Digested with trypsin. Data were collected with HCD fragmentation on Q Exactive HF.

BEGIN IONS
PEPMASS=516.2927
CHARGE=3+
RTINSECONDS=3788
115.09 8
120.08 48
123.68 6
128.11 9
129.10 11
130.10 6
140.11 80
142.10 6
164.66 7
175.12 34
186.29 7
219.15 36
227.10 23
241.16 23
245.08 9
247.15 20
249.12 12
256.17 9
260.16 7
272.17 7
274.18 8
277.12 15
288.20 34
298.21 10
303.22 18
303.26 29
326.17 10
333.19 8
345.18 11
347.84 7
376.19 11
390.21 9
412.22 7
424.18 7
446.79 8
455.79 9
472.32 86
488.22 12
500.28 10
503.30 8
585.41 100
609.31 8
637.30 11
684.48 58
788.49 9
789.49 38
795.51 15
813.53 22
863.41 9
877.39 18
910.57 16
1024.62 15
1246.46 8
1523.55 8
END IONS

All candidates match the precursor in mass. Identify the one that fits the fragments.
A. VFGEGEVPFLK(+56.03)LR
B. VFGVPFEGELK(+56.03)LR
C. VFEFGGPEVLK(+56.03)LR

C, which is VFEFGGPEVLK(+56.03)LR. The b and y ions that match come to 5 for A, 6 for B and 13 for C.

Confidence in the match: probable
Peak assignments:
mz,ion
175.12,y1
288.20,y2
472.32,y3
585.41,y4
684.48,y5
813.53,y6
910.57,y7
455.79,y7++
1024.62,y9
247.15,b2
376.19,b3
637.30,b6
863.41,b8
795.51,y6-H2O
446.79,y7-H2O++
219.15,a2
609.31,a6
227.10,internal-PE
249.12,internal-FE-CO
277.12,internal-FE
298.21,internal-LK(+56.03)
326.17,internal-PEV
424.18,internal-FEF
120.08,imm(F)